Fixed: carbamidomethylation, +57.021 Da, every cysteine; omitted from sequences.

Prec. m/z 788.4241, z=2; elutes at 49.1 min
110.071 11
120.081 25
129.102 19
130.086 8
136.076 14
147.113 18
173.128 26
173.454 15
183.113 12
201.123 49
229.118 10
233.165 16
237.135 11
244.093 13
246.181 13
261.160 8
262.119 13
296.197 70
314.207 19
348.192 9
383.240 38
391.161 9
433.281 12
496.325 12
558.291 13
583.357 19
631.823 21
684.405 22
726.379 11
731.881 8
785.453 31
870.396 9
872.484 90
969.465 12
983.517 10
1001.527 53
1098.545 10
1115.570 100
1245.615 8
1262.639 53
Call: LSLFNESTTSLHVK (confidence 0.99)
Chemical formula: C70H114N18O23; Calculated mass: 1574.8304 Da; Mass error: +2.0 ppm; Matched intensity: 91%; Cleavages seen: 13 of 13; Observed mass: 1574.834 Da
Fragment annotation: 110.071 imm(H), 120.081 imm(F), 129.102 y1-H2O, 130.086 y1-NH3, 147.113 y1, 173.128 a2, 183.113 b2-H2O, 201.123 b2, 233.165 LF-CO internal, 237.135 HV internal, 244.093 NE internal, 246.181 y2, 261.160 LF internal, 262.119 FN internal, 296.197 b3-H2O, 314.207 b3, 348.192 SLF internal, 383.240 y3, 391.161 FNE internal, 496.325 y4, 558.291 y10(2+), 583.357 y5, 631.823 y11(2+), 684.405 y6, 731.881 y13(2+), 785.453 y7, 872.484 y8, 983.517 y9-H2O, 1001.527 y9, 1098.545 y10-NH3, 1115.570 y10, 1245.615 y11-NH3, 1262.639 y11

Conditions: Species listed for the study: Sulfurospirillum multivorans and Sulfurospirillum cavolei NBRC 109482. Sample conditions: material: cells; extract: crude extract, short SDS gel cleanup. The digestion used trypsin. These are HCD spectra acquired on Orbitrap Fusion.